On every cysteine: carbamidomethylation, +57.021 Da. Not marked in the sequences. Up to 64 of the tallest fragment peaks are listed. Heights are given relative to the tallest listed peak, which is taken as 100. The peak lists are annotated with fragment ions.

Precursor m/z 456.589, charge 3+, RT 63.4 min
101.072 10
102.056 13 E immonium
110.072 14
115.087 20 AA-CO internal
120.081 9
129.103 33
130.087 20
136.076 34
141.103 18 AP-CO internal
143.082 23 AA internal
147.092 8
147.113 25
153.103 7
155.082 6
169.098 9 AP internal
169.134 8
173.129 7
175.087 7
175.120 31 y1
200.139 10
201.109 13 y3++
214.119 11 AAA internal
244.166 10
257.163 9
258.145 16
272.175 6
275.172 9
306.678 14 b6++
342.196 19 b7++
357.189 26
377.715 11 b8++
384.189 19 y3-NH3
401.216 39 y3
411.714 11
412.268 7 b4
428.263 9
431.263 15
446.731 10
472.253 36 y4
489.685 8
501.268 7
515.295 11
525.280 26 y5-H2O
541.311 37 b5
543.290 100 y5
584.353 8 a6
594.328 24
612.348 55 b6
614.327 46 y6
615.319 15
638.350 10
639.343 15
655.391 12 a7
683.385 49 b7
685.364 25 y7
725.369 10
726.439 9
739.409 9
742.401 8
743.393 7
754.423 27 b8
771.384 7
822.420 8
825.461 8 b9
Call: RAALEAAAAAAPER (0.99)
Theoretical neutral mass: 1366.7317 Da
Cleavages seen: 9 of 13
Protein: E3 ubiquitin-protein ligase ZNF598 (ZNF598, Q86UK7)
Residues: 11-24

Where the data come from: In terms of species, the sample is from Homo sapiens. Conditions of this sample: material: cell line; strain: IGROV1. Peptides were produced with trypsin as the protease. Peptide fragmentation: HCD.